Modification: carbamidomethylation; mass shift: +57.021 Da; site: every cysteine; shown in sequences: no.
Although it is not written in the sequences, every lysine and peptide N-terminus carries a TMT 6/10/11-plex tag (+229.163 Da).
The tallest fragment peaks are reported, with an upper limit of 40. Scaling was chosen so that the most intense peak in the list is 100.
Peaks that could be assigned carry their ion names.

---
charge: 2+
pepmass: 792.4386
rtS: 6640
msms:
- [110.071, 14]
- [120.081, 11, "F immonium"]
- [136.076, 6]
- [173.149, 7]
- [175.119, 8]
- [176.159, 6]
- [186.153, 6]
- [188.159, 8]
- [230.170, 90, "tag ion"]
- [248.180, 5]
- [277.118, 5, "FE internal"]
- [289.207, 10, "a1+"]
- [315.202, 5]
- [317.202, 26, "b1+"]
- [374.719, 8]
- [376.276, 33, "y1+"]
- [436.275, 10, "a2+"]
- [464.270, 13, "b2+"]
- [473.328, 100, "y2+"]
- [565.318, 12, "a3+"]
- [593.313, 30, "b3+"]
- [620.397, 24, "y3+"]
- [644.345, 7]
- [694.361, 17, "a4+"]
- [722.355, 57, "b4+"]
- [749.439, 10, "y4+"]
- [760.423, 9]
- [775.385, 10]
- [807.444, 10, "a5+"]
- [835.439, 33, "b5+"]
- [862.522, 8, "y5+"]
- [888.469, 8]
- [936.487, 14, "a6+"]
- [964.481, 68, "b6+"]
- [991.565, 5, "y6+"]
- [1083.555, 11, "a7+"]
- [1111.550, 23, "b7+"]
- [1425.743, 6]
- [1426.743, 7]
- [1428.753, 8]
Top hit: SFEELEFPK (confidence 0.99)
Modified residues: only the fixed ones
Formula: C69[13C]8H116N12[15N]2O21
Calculated monoisotopic mass: 1582.8649 Da
Precursor mass error: -1.4 ppm
Matched intensity: 83%
Bond coverage: 8 of 8
Taxon: Mus musculus
Order not fixed by the main ion series: none

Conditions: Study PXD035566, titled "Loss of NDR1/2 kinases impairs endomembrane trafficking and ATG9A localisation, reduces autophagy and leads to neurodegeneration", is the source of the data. Organism(s): Mus musculus. The sample: strain: C57BL/6J background; material: hippocampus; time: postnatal day 20; extract: total proteome (phospho-enrichment flow-through), high-pH reversed-phase fraction; tmt mix: 5 control and 5 Ndr1/2 double knockout hippocampi; fraction: high-pH fraction 4. Proteins were proteolysed with trypsin. Mass spectrometer: Orbitrap Eclipse. Fragmentation method: HCD.